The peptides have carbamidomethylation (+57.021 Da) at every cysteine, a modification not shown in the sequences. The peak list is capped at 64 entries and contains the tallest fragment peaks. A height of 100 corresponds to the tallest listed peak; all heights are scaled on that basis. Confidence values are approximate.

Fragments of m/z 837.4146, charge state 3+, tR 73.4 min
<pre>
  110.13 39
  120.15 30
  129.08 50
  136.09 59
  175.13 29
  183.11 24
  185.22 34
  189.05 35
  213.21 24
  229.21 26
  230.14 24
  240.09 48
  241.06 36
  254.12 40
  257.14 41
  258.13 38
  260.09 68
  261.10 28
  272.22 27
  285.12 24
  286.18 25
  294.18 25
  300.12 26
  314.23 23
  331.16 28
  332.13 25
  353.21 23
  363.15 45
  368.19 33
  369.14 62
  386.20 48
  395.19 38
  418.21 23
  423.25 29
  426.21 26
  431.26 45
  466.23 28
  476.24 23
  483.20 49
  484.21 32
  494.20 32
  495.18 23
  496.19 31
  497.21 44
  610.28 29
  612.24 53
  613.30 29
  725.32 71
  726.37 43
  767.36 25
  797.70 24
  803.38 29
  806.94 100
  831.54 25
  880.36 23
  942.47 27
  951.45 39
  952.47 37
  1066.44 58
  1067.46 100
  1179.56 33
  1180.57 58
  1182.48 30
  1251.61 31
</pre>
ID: QEQQLSALPSFVQNHAWDHFK
ID confidence: 0.90
PTMs: none; Calculated monoisotopic mass: 2509.2139 Da; Cleavages seen: 7 of 20
Identified fragments:
110.13 → immonium H
120.15 → immonium F
129.08 → y1-18
240.09 → b2-18
294.18 → y2
368.19 → b3-18
386.20 → b3
431.26 → y3
496.19 → b4-18
610.28 → b5-17
767.36 → b7-18
803.38 → y6
806.94 → y13^2+
831.54 → p-18^3+
880.36 → b8-18
942.47 → y16^2+
1182.48 → y9

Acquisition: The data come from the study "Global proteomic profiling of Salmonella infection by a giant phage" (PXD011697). Organism of origin: Salmonella phage SPN3US. Conditions of this sample: material: cells; medium: M9CA medium with glucose. Enzyme: trypsin. Measured on Orbitrap Fusion Lumos. MS2 resolution: low (0.5 m/z tolerance).